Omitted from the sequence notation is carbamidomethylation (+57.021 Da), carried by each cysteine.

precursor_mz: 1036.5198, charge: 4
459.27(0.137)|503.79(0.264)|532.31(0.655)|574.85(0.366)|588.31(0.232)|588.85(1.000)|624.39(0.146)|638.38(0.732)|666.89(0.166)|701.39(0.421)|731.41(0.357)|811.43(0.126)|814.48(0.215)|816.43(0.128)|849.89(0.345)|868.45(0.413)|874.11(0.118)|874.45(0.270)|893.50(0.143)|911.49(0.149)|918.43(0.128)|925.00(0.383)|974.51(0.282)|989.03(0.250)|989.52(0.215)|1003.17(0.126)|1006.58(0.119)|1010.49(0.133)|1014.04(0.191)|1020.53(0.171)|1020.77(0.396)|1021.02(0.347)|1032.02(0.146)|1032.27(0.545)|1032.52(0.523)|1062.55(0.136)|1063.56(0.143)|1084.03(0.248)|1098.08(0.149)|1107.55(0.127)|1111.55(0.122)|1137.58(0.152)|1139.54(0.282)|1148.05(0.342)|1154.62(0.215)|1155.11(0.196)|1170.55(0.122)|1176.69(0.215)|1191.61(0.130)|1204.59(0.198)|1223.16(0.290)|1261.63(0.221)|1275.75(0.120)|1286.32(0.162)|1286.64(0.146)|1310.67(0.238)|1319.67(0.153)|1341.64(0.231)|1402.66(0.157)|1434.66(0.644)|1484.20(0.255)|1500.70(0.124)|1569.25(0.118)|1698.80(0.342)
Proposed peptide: TSVNVVRHLGIVGECNIQFALHPTSM(+15.99)EYCIIEVNAR [0.99]
Theoretical neutral mass: 4142.0500 Da; Precursor mass error: +0.0 ppm; Intensity explained: 80%; Cleavages seen: 22 of 35; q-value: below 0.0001; Source protein: Carbamoyl-phosphate synthase [ammonia], mitochondrial (Cps1, Q8C196); Location: 683-718; Species: Mus musculus; Precursor neutral mass: 4142.050 Da
Interpreted peaks:
459.27  y4
588.31  y5
701.39  y6
814.48  y7
974.51  y8
1137.58  y9
1500.70  y12
1698.80  y14
849.89  y14^2
918.43  y15^2
1010.49  y17^2
1084.03  y18^2
1148.05  y19^2
1204.59  y20^2
1261.63  y21^2
1341.64  y22^2
1434.66  y24^2
1484.20  y25^2
1569.25  y27^2
893.50  b8
1006.58  b9
503.79  b9^2
532.31  b10^2
1176.69  b11
588.85  b11^2
1275.75  b12
638.38  b12^2
666.89  b13^2
731.41  b14^2
811.43  b15^2
868.45  b16^2
925.00  b17^2
989.03  b18^2
1062.55  b19^2
1098.08  b20^2
1154.62  b21^2
1223.16  b22^2
1139.54  y19-17^2
1402.66  y24-64^2
1020.53  parent-64^4
1032.02  parent-18^4
1032.27  parent-17^4
1020.77  parent-64^4+i
1021.02  parent-64^4+2i
1032.52  parent-17^4+i

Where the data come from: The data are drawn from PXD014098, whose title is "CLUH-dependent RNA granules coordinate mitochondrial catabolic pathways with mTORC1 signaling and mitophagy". This sample is of Mus musculus origin. Digestion protease: trypsin. Instrument and fragmentation method: Q Exactive, HCD.